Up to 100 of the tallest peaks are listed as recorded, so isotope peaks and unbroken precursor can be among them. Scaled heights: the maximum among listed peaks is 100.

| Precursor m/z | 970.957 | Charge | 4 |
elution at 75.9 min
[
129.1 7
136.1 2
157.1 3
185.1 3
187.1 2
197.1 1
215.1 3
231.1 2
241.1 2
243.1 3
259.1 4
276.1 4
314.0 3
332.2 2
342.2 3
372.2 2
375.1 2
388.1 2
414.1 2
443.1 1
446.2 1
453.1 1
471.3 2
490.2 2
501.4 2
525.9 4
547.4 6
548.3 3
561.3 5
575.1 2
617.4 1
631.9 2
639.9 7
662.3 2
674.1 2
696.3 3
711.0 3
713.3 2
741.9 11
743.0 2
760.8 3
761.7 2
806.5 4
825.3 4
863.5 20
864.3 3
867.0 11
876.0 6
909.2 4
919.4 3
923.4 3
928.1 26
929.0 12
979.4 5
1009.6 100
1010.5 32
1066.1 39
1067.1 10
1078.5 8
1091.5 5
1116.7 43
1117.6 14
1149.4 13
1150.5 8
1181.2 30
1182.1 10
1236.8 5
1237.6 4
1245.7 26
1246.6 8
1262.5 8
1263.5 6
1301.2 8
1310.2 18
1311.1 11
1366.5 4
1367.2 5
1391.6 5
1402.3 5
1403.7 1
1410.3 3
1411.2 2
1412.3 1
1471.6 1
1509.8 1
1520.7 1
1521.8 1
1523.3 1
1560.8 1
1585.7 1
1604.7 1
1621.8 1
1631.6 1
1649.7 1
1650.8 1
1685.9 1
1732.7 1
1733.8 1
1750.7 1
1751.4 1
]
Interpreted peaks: 157.1 (y1-H2O) | 259.1 (b2-NH3) | 276.1 (b2) | 375.1 (b3) | 490.2 (b9++) | 547.4 (y5) | 561.3 (b5) | 631.9 (b12++) | 639.9 (y11++) | 696.3 (b13++) | 713.3 (y12++) | 741.9 (y13++) | 760.8 (b14++) | 806.5 (y14++) | 863.5 (y15++) | 867.0 (b16-H2O++) | 876.0 (b16++) | 923.4 (b17-H2O++) | 928.1 (y16++) | 979.4 (b9) | 1009.6 (y17++) | 1066.1 (y18++) | 1116.7 (y19++) | 1149.4 (b11) | 1150.5 (b11 13C) | 1181.2 (y20++) | 1262.5 (b12) | 1263.5 (b12 13C) | 1301.2 (y22-H2O++) | 1310.2 (y22++) | 1366.5 (y23++) | 1391.6 (b13) | 1402.3 (y24++)
ID: FKVGESSEDVALEEETIYENEGFRPYAEDTLSAR
Confidence: 99%
Alternatives: none close
Formula: C169H254N42O63
Matched intensity: 62%
Backbone bonds with an ion: 19 of 33
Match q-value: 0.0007
Protein: SH3 and PX domain-containing protein 2A (SH3PXD2A, Q5TCZ1)
Species: Homo sapiens
Order not fixed by the main ion series: F1-K2, G4-E5, S6-D9, R24-D29, T30-R34

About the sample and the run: The sample under study is from Homo sapiens. Conditions of this sample: strain: MDA-MB-231; material: cell lysate; treatment: plated on fibrillar type I collagen; time: 90 min on collagen; extract: anti-GFP immunoprecipitation (GFP-Trap), on-bead digest. Digestion enzyme: trypsin. Acquired on Orbitrap Fusion with HCD. Low-resolution MS/MS; allow 0.5 m/z on fragment masses.